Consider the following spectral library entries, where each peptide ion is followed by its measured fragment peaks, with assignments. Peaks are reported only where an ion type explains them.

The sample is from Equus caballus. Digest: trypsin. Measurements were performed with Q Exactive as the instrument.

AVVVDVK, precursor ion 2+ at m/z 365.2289
101.108	1	Imm-K
129.102	100	y1-H2O
130.086	18	y1-NH3
143.118	7	a2
147.113	31	y1
153.102	7	b2-H2O
171.113	16	b2
171.149	4	internal VV-CO
187.108	4	internal VD-CO
199.144	4	internal VV
215.102	3	internal VD
228.170	3	y2-H2O
229.154	1	y2-NH3
242.186	3	a3
246.181	23	y2
252.170	7	b3-H2O
270.181	8	b3
314.170	16	internal VVD
361.208	5	y3
369.249	1	b4
460.276	5	y4
484.276	1	b5
559.347	6	y5
Confidence: 99%

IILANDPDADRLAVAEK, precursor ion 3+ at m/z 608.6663
102.055	12	Imm-E
129.102	48	y1-H2O
130.086	27	y1-NH3
143.117	6	internal AV-CO
147.112	42	y1
157.133	20	internal LA-CO
171.112	4	internal AV
185.128	19	internal LA
186.087	10	internal AN
199.180	100	a2
201.086	4	internal AE
213.086	4	internal DP
227.175	43	b2
230.076	10	internal ND
258.144	21	y2-H2O
276.155	13	y2
299.170	4	internal LAN
301.113	9	internal AND
347.191	17	y3
414.197	6	internal LAND
446.259	4	y4
486.776	5	y9²⁺
592.815	41	y11²⁺
707.347	5	y13²⁺
742.865	8	y14²⁺
786.479	5	y7
799.406	6	y15²⁺
972.543	9	y9
1087.563	4	y10
1184.624	27	y11
Confidence: 99%